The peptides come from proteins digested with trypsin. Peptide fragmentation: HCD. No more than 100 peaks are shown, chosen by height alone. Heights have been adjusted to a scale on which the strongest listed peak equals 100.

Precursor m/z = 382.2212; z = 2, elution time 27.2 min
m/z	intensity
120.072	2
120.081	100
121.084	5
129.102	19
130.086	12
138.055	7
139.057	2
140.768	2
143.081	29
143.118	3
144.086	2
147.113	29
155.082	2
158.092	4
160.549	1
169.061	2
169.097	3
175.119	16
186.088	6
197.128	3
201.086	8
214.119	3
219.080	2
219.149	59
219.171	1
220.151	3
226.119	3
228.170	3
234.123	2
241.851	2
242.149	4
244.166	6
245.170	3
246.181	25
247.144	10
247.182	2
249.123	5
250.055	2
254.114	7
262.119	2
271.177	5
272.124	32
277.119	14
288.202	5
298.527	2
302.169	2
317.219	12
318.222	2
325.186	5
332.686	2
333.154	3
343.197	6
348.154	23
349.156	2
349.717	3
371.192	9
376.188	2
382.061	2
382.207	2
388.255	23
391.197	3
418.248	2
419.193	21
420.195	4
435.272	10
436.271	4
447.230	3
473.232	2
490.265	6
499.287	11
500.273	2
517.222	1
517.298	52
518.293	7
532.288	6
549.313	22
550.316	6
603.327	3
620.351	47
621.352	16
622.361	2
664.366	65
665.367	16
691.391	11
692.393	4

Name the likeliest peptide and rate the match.
VFEAAVK
Reliability: 99%

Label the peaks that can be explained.
120.081	Imm-F
664.366	y6
219.149	a2
517.298	y5
272.124	int EAA
143.081	int AA
147.113	y1
246.181	y2
348.154	int FEA
388.255	y4
419.193	int FEAA
129.102	y1-H2O
665.367	y6 isotope
277.119	int FE
317.219	y3
130.086	y1-NH3
499.287	y5-H2O
247.144	b2
371.192	int EAAV
201.086	int EA
254.114	int EAA-H2O
249.123	int FE-CO
121.084	Imm-F isotope
242.149	int AAV
420.195	int FEAA isotope
220.151	a2 isotope
228.170	y2-H2O
349.156	int FEA isotope
318.222	y3 isotope
144.086	int AA isotope
376.188	b3
332.686	y6++
500.273	y5-NH3

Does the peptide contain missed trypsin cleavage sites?
No, none.